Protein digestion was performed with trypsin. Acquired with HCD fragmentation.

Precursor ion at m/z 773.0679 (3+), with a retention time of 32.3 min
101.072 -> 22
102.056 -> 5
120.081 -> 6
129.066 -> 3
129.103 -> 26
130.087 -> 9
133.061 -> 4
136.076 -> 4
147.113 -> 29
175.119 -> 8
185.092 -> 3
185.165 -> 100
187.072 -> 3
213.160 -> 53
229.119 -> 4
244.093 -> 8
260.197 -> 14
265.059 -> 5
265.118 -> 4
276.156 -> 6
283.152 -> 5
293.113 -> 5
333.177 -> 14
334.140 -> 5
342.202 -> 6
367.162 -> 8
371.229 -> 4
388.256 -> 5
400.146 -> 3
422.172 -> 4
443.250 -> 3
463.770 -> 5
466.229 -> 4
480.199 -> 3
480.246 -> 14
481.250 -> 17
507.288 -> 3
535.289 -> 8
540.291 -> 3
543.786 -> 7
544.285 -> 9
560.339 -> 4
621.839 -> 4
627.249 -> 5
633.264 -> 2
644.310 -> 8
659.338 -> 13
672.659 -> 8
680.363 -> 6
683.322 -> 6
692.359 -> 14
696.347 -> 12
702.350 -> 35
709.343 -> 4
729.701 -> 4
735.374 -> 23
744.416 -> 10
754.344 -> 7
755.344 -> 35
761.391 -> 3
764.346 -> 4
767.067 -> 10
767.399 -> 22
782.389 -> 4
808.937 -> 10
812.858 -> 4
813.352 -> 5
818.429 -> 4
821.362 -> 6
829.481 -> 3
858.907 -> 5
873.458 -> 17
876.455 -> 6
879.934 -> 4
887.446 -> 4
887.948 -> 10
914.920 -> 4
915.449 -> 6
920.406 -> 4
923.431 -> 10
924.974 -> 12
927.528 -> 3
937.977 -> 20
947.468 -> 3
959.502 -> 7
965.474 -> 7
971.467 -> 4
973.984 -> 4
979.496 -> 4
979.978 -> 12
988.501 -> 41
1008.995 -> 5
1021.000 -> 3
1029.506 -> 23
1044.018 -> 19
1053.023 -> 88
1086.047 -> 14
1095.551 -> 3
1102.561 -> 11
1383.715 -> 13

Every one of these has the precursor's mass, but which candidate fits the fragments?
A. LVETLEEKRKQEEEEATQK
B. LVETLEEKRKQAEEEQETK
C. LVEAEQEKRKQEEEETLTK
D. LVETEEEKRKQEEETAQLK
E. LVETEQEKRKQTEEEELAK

D
Matched b and y ions stand at 9 for A, 9 for B, 7 for C, 21 for D and 10 for E.

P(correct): 0.99
Peak labels: immonium Q = 101.072; immonium E = 102.056; y1-H2O = 129.103; y1-NH3 = 130.087; y1 = 147.113; a2 = 185.165; b2 = 213.160; int. VE = 229.119; y2 = 260.197; b3 = 342.202; y3-NH3 = 371.229; y3 = 388.256; b4 = 443.250; y5 = 560.339; b10 2+ = 621.839; y16 3+ = 659.338; y11 2+ = 680.363; b6-H2O = 683.322; y17 3+ = 702.350; y18 3+ = 735.374; y12 2+ = 744.416; parent-H2O 3+ = 767.067; parent-NH3 3+ = 767.399; y13 2+ = 808.937; y7 = 818.429; y14 2+ = 873.458; y15 2+ = 937.977; y8 = 947.468; b16 2+ = 965.474; y16-H2O 2+ = 979.496; y16-NH3 2+ = 979.978; y16 2+ = 988.501; b17-NH3 2+ = 1021.000; b17 2+ = 1029.506; y17-H2O 2+ = 1044.018; y17 2+ = 1053.023; b18 2+ = 1086.047; y18 2+ = 1102.561